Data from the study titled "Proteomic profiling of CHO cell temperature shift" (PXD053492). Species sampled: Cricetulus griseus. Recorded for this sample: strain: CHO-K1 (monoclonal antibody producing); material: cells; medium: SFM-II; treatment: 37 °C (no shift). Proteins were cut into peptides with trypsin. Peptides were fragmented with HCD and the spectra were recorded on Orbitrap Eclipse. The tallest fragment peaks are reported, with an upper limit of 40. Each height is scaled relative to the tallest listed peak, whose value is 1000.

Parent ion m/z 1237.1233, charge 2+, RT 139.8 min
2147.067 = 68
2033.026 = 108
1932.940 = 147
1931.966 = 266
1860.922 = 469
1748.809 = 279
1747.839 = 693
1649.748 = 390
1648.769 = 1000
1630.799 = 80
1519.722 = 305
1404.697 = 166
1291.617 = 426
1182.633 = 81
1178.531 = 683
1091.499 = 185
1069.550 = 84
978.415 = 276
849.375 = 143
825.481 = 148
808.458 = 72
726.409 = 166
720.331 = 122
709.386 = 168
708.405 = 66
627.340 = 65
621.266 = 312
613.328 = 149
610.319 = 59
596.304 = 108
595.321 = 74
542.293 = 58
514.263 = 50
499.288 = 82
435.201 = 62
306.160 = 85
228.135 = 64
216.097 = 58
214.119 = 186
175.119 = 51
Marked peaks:
m/z 175.12: y1 +R
m/z 306.16: y2 +M
m/z 435.20: y3 +E
m/z 621.27: y5 +GE
m/z 720.33: y6 +V
m/z 849.38: y7 +E
m/z 978.42: y8 +E
m/z 1091.50: y9 +L
m/z 1178.53: y10 +S
m/z 1291.62: y11 +I
m/z 1404.70: y12 +I
m/z 1519.72: y13 +D
m/z 1648.77: y14 +E
m/z 1747.84: y15 +V
m/z 1860.92: y16 +L
m/z 1931.97: y17 +A
m/z 2033.03: y18 +T
m/z 2147.07: y19 +N
m/z 214.12: b2 +VN
m/z 542.29: b5 +INT
m/z 613.33: b6 +A
m/z 726.41: b7 +L
m/z 825.48: b8 +V
m/z 1069.55: b10 +ED
m/z 1182.63: b11 +I
m/z 595.32: b6-H2O
m/z 596.30: b6-NH3
m/z 708.41: b7-H2O
m/z 709.39: b7-NH3
m/z 808.46: b8-NH3
m/z 216.10: internal NT
m/z 228.14: internal NI
Sequences that fit: {"VNINTALVEDIISLEEVGEEMR": "99%"}
Mass error: -3.9 ppm | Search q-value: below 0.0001 | Precursor neutral mass: 2472.232 Da | Order not fixed by the main ion series: V1-N2, G18-E19